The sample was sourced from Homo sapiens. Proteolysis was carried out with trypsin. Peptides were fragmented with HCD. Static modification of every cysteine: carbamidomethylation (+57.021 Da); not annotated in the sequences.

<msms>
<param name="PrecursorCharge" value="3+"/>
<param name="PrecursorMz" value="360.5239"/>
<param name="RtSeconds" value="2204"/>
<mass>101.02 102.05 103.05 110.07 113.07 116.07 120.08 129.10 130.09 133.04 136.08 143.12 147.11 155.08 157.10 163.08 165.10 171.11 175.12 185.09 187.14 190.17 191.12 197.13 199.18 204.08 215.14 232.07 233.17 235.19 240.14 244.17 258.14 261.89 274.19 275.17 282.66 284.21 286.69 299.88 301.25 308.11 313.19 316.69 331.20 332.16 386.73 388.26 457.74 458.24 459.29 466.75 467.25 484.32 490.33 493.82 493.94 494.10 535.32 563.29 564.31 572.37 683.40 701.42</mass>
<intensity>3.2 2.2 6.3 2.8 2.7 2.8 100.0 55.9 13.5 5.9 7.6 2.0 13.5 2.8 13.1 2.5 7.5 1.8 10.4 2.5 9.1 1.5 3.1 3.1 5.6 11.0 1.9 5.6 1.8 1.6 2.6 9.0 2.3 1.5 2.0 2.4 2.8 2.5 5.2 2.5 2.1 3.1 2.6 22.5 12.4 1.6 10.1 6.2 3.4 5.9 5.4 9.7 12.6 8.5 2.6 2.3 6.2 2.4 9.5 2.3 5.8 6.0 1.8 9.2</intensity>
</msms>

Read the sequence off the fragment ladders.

Precursor m/z 360.5239, charge 3+, neutral mass 1078.550 Da.

The y ions, taken from the C-terminus, build up from water plus a proton (19.018):
y1 147.11: +128.09 = K
y2 244.17: +97.06 = P
y3 331.20: +87.03 = S
y4 459.29: +128.09 = K
y5 572.37: +113.08 = L/I
y6 701.42: +129.05 = E
Final y -> MH+: 378.14 = a stretch of undetermined residues

The steps fix [378.14 Da]ELKSPK, where a mass stands for residues that they leave open. L is written for L/I.

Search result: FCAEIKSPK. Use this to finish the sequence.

Gap 378.14 -> FC[+57.0215]A (378.136)
Its calculated mass is 1078.548 Da, and the precursor gives 1078.550.

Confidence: near certain, 99%
Assigned peaks: 147.11 = y1 | 244.17 = y2 | 331.20 = y3 | 459.29 = y4 | 572.37 = y5 | 286.69 = y5^2 | 701.42 = y6 | 386.73 = y7^2 | 466.75 = y8^2 | 308.11 = b2 | 129.10 = y1-H2O | 130.09 = y1-NH3 | 313.19 = y3-H2O | 157.10 = y3-H2O^2 | 457.74 = y8-H2O^2 | 458.24 = y8-NH3^2 | 185.09 = internal SP | 204.08 = internal CA-CO | 232.07 = internal CA | 102.05 = immonium E | 120.08 = immonium F | 133.04 = immonium C(cam)